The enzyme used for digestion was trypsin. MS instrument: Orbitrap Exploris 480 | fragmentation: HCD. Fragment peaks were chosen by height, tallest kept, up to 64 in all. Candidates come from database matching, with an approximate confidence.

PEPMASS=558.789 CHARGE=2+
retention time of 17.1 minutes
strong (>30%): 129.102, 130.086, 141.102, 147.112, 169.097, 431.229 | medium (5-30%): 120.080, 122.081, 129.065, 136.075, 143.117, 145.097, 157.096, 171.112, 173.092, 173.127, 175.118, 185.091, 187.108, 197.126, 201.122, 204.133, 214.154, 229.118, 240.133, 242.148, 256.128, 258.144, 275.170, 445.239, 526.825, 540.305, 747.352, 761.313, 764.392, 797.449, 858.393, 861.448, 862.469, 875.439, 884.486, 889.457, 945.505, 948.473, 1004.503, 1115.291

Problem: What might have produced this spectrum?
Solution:
* APSPASM(ox)AIQK: 99%

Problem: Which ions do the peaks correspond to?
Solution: 129.102 is y(1)-H2O | 130.086 is y(1)-NH3 | 141.102 is a(2) | 147.112 is y(1) | 169.097 is b(2) | 256.128 is b(3) | 258.144 is y(2)-NH3 | 275.170 is y(2) | 431.229 is y(8)^2 | 764.392 is y(7) | 797.449 is y(8)-CH4SO | 861.448 is y(8) | 884.486 is y(9)-CH4SO | 948.473 is y(9)

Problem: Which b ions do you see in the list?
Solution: b2 and b3.

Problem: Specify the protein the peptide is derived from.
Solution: Plant cysteine oxidase 3 (PCO3, Q1G3U6), residues 50 to 60; the same sequence is also encoded elsewhere (other genes: 1).

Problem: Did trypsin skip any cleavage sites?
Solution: Missed cleavages: none.